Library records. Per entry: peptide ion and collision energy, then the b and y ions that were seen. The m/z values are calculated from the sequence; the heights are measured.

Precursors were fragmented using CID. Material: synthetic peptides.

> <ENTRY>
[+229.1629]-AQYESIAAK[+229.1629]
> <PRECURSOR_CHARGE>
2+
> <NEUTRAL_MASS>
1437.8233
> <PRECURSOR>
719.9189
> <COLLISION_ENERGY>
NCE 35
n;M/Z;Relative intensity;Ion
1;301.207;0.37;b1
2;359.737;0.05;y5(2+)
3;376.276;0.82;y1
4;429.266;0.57;b2
5;447.313;0.88;y2
6;505.790;0.03;y7(2+)
7;518.350;1.00;y3
8;592.329;0.46;b3
9;631.434;0.35;y4
10;808.404;0.45;b5
11;847.509;0.46;y6
12;921.488;0.46;b6
13;992.525;0.66;b7
14;1010.572;0.48;y7
15;1063.562;0.42;b8
16;1138.631;0.34;y8

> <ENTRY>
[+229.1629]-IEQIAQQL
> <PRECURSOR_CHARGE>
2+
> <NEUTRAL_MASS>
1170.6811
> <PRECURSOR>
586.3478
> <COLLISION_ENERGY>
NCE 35
n;M/Z;Relative intensity;Ion
1;260.160;0.29;y2
2;343.254;0.04;b1
3;388.219;0.15;y3
4;459.256;0.19;y4
5;472.297;0.08;b2
6;572.340;0.10;y5
7;600.355;0.19;b3
8;700.399;0.04;y6
9;713.440;1.00;b4
10;784.477;0.98;b5
11;829.441;0.02;y7
12;912.535;0.87;b6
13;1040.594;0.02;b7

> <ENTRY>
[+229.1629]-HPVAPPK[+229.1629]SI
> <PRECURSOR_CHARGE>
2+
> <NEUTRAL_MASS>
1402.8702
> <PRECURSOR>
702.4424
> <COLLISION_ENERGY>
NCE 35
n;M/Z;Relative intensity;Ion
1;366.224;0.01;b5(2+)
2;367.229;0.57;b1
3;385.752;0.02;y5(2+)
4;464.282;0.01;b2
5;519.331;0.02;y8(2+)
6;563.350;0.08;b3
7;576.392;0.01;y3
8;593.379;0.07;b7(2+)
9;634.387;0.25;b4
10;636.895;0.05;b8(2+)
11;673.445;0.03;y4
12;770.497;0.43;y5
13;841.534;0.13;y6
14;940.603;0.02;y7
15;1037.656;1.00;y8

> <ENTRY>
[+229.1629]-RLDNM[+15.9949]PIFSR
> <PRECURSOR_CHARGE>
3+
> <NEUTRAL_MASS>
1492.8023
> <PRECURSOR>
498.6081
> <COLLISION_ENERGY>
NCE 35
n;M/Z;Relative intensity;Ion
1;175.119;0.07;y1
2;307.695;1.00;b3(2+)
3;364.716;0.14;b4(2+)
4;409.219;0.07;y3
5;438.234;0.07;b5(2+)
6;486.760;0.07;b6(2+)
7;543.302;0.07;b7(2+)
8;616.837;0.14;b8(2+)
9;619.356;0.29;y5
10;660.353;0.14;b9(2+)
11;880.435;0.14;y7

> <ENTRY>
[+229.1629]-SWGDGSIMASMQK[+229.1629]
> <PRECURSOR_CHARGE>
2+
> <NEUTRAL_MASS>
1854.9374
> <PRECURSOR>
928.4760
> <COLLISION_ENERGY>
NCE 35
n;M/Z;Relative intensity;Ion
1;317.202;0.07;b1
2;376.276;0.28;y1
3;503.282;0.06;b2
4;504.334;0.15;y2
5;560.303;0.07;b3
6;562.804;0.01;y8(2+)
7;591.315;0.03;y9(2+)
8;635.375;0.16;y3
9;675.330;1.00;b4
10;722.407;0.28;y4
11;732.351;0.06;b5
12;770.378;0.15;y12(2+)
13;793.444;0.26;y5
14;819.383;0.26;b6
15;932.468;0.07;b7
16;1037.568;0.12;y7
17;1063.508;0.18;b8
18;1124.600;0.06;y8
19;1134.545;0.18;b9
20;1181.622;0.97;y9
21;1221.577;0.06;b10
22;1296.649;0.06;y10
23;1352.618;0.04;b11
24;1353.670;0.19;y11
25;1480.676;0.15;b12
26;1539.750;0.10;y12

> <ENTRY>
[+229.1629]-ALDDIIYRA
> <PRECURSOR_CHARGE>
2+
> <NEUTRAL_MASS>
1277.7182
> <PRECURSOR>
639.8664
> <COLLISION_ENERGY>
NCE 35
n;M/Z;Relative intensity;Ion
1;246.156;0.01;y2
2;301.207;0.16;b1
3;375.711;0.03;y6(2+)
4;409.219;0.05;y3
5;414.291;0.11;b2
6;522.303;0.06;y4
7;529.318;1.00;b3
8;595.343;0.53;b8(2+)
9;635.388;0.46;y5
10;644.345;0.54;b4
11;750.414;0.80;y6
12;757.429;0.34;b5
13;865.441;0.11;y7
14;870.513;0.46;b6
15;978.525;0.14;y8
16;1033.577;0.10;b7

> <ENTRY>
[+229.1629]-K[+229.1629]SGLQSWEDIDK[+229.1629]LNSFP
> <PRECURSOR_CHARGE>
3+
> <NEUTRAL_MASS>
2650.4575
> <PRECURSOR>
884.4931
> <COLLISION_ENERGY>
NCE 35
n;M/Z;Relative intensity;Ion
1;422.786;0.01;b4(2+)
2;486.816;0.05;b5(2+)
3;530.332;0.04;b6(2+)
4;587.428;0.03;b1
5;623.371;0.06;b7(2+)
6;639.351;0.02;y9(2+)
7;674.460;0.02;b2
8;687.893;0.12;b8(2+)
9;703.872;0.02;y10(2+)
10;745.406;0.33;b9(2+)
11;796.912;0.60;y11(2+)
12;801.948;0.16;b10(2+)
13;840.428;1.00;y12(2+)
14;844.566;0.05;b4
15;859.462;0.25;b11(2+)
16;934.556;0.07;y6
17;972.624;0.02;b5
18;1033.026;0.01;y16(2+)
19;1038.091;0.09;b12(2+)
20;1049.583;0.04;y7
21;1059.656;0.03;b6
22;1094.633;0.10;b13(2+)
23;1151.654;0.06;b14(2+)
24;1162.667;0.05;y8
25;1195.170;0.08;b15(2+)
26;1268.704;0.04;b16(2+)
27;1277.694;0.02;y9
28;1406.736;0.01;y10

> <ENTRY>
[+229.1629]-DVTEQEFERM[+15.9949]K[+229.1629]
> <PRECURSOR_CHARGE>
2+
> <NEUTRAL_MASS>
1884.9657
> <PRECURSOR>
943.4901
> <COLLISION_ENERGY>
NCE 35
n;M/Z;Relative intensity;Ion
1;345.197;0.16;b1
2;376.276;0.09;y1
3;444.266;0.09;b2
4;523.311;0.04;y2
5;545.313;0.09;b3
6;606.816;0.06;y7(2+)
7;674.356;0.31;b4
8;679.412;0.16;y3
9;682.338;0.11;b9(2+)
10;721.861;0.04;y9(2+)
11;755.856;0.03;b10(2+)
12;771.395;1.00;y10(2+)
13;802.414;0.13;b5
14;808.455;0.03;y4
15;931.457;0.13;b6
16;955.523;0.07;y5
17;1078.525;0.07;b7
18;1084.566;0.06;y6
19;1207.568;0.37;b8
20;1212.624;0.13;y7
21;1363.669;0.09;b9
22;1442.715;0.04;y9
23;1510.704;0.03;b10
24;1541.783;0.06;y10

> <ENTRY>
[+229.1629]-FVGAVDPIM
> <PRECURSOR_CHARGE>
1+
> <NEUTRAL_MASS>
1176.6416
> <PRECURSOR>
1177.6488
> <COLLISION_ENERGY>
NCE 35
n;M/Z;Relative intensity;Ion
1;377.239;0.03;b1
2;476.307;0.05;b2
3;533.328;0.05;b3
4;604.366;0.11;b4
5;703.434;0.14;b5
6;801.417;0.01;y8
7;818.461;1.00;b6
8;915.514;0.04;b7
9;1028.598;0.14;b8

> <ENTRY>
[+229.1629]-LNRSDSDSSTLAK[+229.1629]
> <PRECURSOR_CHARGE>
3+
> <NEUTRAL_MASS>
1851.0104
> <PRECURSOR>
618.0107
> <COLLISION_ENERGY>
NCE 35
n;M/Z;Relative intensity;Ion
1;307.203;0.02;b3(2+)
2;376.276;0.28;y1
3;408.232;0.61;b5(2+)
4;447.313;0.43;y2
5;451.748;0.04;b6(2+)
6;457.297;0.02;b2
7;475.771;0.04;y7(2+)
8;509.262;1.00;b7(2+)
9;519.287;0.02;y8(2+)
10;552.778;0.09;b8(2+)
11;560.397;0.20;y3
12;576.801;0.07;y9(2+)
13;596.294;0.39;b9(2+)
14;646.818;0.13;b10(2+)
15;661.445;0.09;y4
16;703.360;0.26;b11(2+)
17;738.878;0.22;b12(2+)
18;748.477;0.11;y5
19;755.389;0.07;y12(2+)
20;815.457;0.02;b5
21;835.509;0.41;y6
22;1017.516;0.02;b7
23;1037.568;0.15;y8

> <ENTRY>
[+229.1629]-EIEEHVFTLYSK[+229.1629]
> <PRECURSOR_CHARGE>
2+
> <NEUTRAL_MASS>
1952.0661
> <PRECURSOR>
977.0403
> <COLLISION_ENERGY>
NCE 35
n;M/Z;Relative intensity;Ion
1;359.213;0.26;b1
2;376.276;0.42;y1
3;463.308;0.27;y2
4;472.297;0.18;b2
5;543.823;0.02;y7(2+)
6;557.293;0.03;b7(2+)
7;601.339;0.47;b3
8;626.371;0.41;y3
9;664.358;0.01;b9(2+)
10;676.874;0.03;y9(2+)
11;730.382;1.00;b4
12;739.455;0.31;y4
13;789.406;0.04;b11(2+)
14;797.938;0.16;y11(2+)
15;840.503;0.45;y5
16;867.441;0.98;b5
17;966.509;0.41;b6
18;987.571;0.66;y6
19;1086.640;0.41;y7
20;1113.578;0.30;b7
21;1214.625;0.14;b8
22;1223.699;0.43;y8
23;1327.710;0.05;b9
24;1352.741;0.23;y9
25;1481.784;0.14;y10
26;1490.773;0.19;b10
27;1577.805;0.04;b11
28;1594.868;0.12;y11

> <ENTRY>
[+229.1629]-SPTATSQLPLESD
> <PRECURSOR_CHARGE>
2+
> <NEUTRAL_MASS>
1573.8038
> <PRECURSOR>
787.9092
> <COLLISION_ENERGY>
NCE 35
n;M/Z;Relative intensity;Ion
1;317.202;0.02;b1
2;350.119;0.02;y3
3;414.255;0.07;b2
4;515.303;0.06;b3
5;560.256;0.73;y5
6;586.340;0.23;b4
7;673.340;0.33;y6
8;687.387;0.16;b5
9;774.419;0.06;b6
10;801.399;0.02;y7
11;888.431;0.07;y8
12;902.478;0.31;b7
13;989.479;0.04;y9
14;1015.562;1.00;b8
15;1060.516;0.02;y10
16;1161.563;0.01;y11
17;1225.699;0.06;b10
18;1258.616;0.02;y12
19;1354.742;0.01;b11

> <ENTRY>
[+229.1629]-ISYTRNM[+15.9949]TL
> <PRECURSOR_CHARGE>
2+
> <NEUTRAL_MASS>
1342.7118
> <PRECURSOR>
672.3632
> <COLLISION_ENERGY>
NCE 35
n;M/Z;Relative intensity;Ion
1;233.150;0.02;y2
2;343.254;0.13;b1
3;425.753;0.08;b5(2+)
4;430.286;0.05;b2
5;482.774;0.07;b6(2+)
6;494.228;0.03;y4
7;501.240;0.02;y8(2+)
8;556.292;0.09;b7(2+)
9;593.350;0.18;b3
10;606.816;0.64;b8(2+)
11;650.329;1.00;y5
12;694.397;0.04;b4
13;751.377;0.03;y6
14;850.498;0.07;b5
15;914.440;0.05;y7
16;964.541;0.05;b6
17;1001.472;0.22;y8